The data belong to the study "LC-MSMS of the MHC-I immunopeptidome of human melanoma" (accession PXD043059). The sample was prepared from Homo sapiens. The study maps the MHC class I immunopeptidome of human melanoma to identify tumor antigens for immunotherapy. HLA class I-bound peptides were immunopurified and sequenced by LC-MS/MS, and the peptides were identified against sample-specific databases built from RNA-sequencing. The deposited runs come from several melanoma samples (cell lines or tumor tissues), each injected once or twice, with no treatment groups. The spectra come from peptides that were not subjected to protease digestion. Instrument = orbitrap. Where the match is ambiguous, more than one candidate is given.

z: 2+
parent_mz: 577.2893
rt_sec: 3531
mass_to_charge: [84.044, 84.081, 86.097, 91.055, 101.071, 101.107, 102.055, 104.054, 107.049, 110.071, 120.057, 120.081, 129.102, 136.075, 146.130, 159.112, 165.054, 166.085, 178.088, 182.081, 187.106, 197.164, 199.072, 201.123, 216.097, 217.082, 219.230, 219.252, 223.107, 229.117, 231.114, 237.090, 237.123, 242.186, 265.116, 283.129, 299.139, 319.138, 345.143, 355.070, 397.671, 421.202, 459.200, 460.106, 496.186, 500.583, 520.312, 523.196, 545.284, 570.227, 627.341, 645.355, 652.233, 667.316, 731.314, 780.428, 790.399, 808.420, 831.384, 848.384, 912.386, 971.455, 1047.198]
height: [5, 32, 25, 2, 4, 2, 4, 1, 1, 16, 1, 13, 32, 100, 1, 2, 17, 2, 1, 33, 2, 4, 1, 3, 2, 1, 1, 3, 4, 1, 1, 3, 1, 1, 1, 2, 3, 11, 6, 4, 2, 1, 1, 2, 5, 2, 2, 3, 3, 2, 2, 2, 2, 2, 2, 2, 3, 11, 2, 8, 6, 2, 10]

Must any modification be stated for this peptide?
Reportable modification: yes; oxidation on M7.

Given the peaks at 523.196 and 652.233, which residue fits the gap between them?
The observed gap, 129.037, agrees with the residue mass of glutamate (E), 129.043.

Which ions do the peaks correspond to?
imm(E-H2O) (84.044), imm(K-NH3) (84.081), imm(L/I) (86.097), a1 (101.107), imm(E) (102.055), imm(M) (104.054), imm(H) (110.071), imm(F) (120.081), imm(Y) (136.075), y1 (182.081), b2 (242.186), y2 (319.138), y4-CH4SO (459.200), y4 (523.196), precursor-CH4SO^2 (545.284), y5 (652.233), y7-CH4SO (848.384), y7 (912.386)

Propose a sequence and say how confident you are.
KLFLEGM(+15.99)HY
Confidence in the match: almost certain
Other candidates: -

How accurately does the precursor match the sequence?
The theoretical m/z is 577.2892, which gives an error of +0.2 ppm.

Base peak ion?
m/z 136.075 corresponds to imm(Y), i.e. the immonium ion of tyrosine.

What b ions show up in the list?
b2.

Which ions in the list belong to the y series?
y1, y2, y4, y5 and y7.